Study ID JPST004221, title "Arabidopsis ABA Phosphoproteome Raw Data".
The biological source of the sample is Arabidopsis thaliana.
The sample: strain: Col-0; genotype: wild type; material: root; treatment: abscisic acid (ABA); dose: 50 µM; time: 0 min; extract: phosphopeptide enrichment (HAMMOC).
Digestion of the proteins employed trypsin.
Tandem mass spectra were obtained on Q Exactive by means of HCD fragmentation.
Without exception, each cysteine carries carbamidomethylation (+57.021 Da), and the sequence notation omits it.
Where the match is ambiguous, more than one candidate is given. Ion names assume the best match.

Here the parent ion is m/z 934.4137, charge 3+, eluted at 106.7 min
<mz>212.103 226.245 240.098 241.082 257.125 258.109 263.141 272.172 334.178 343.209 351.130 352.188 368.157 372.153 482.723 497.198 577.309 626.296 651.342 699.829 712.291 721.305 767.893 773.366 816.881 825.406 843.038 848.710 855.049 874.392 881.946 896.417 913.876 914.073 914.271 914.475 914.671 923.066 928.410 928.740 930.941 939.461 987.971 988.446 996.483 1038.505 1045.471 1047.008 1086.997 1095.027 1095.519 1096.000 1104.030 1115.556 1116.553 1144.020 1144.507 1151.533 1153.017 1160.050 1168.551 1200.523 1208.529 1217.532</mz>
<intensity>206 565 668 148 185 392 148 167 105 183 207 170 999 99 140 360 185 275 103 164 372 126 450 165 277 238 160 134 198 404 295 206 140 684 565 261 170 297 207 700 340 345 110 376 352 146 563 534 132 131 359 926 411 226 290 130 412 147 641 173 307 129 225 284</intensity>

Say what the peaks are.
[(272.172, "y2"), (343.209, "y3"), (721.305, "y6"), (482.723, "y8²⁺"), (626.296, "y11²⁺"), (699.829, "y12²⁺"), (773.366, "y13²⁺"), (816.881, "y14²⁺"), (874.392, "y15²⁺"), (930.941, "y16²⁺"), (988.446, "y17²⁺"), (1045.471, "y18²⁺"), (1096.000, "y19²⁺"), (1153.017, "y20²⁺"), (1217.532, "y21²⁺"), (240.098, "b2"), (368.157, "b3"), (497.198, "b4"), (712.291, "b6"), (577.309, "y11-H3PO4²⁺"), (767.893, "y14-H3PO4²⁺"), (825.406, "y15-H3PO4²⁺"), (881.946, "y16-H3PO4²⁺"), (939.461, "y17-H3PO4²⁺"), (996.483, "y18-H3PO4²⁺"), (1047.008, "y19-H3PO4²⁺"), (1086.997, "y19-H2O²⁺"), (1104.030, "y20-H3PO4²⁺"), (1144.020, "y20-H2O²⁺"), (1144.507, "y20-NH3²⁺"), (1168.551, "y21-H3PO4²⁺"), (1208.529, "y21-H2O²⁺"), (351.130, "b3-NH3"), (212.103, "a2"), (928.410, "precursor-H2O³⁺"), (928.740, "precursor-NH3³⁺"), (257.125, "internal QQ"), (258.109, "internal QE"), (372.153, "internal QEN")]

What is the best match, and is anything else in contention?
(-17.03)-QQQENTNDLDSFFSSISRPNS(+79.97)APR (fairly high, 90%); else (-17.03)-QQQENTNDLDSFFSSIS(+79.97)RPNSAPR (very low, 5%)

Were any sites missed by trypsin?
Missed cleavages: none.

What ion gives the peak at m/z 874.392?
Identity of m/z 874.392: y15²⁺ - the last 15 residues (DSFFSSISRPNSAPR), charge 2+.

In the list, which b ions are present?
b2, b3, b4 and b6.